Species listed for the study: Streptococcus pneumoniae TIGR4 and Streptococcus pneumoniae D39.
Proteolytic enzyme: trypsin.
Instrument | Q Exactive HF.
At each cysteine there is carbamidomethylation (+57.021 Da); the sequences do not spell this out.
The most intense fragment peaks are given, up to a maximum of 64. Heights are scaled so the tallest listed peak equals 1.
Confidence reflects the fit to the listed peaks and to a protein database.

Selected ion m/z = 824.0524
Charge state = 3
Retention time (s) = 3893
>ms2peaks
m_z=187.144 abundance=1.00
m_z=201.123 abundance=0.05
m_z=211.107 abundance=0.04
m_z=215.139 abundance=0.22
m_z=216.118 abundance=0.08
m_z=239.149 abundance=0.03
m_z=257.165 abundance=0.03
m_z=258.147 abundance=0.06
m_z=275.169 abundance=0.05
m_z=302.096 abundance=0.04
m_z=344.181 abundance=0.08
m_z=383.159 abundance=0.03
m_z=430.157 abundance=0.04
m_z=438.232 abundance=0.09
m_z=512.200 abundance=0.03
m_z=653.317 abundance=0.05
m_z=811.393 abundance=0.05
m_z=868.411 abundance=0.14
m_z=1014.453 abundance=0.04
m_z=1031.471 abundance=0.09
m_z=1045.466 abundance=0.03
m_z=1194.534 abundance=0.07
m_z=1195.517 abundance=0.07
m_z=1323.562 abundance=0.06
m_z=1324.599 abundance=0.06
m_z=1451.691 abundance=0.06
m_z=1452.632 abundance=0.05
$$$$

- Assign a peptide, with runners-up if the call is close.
  TIEVDGEQFKEYYGSASQYQK - high, 99%

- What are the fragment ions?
  a2 187.144, y3-NH3++ 211.107, b2 215.139, y2-NH3 258.147, y2 275.169, internal DGE 302.096, b3 344.181, internal DGEQ 430.157, y3 438.232, y5 653.317, y7 811.393, y8 868.411, y17++ 1014.453, y9 1031.471, y10 1194.534, y11 1323.562, y12 1451.691

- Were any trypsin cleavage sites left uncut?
  After K10; 1 in total.

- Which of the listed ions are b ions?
  b2 and b3.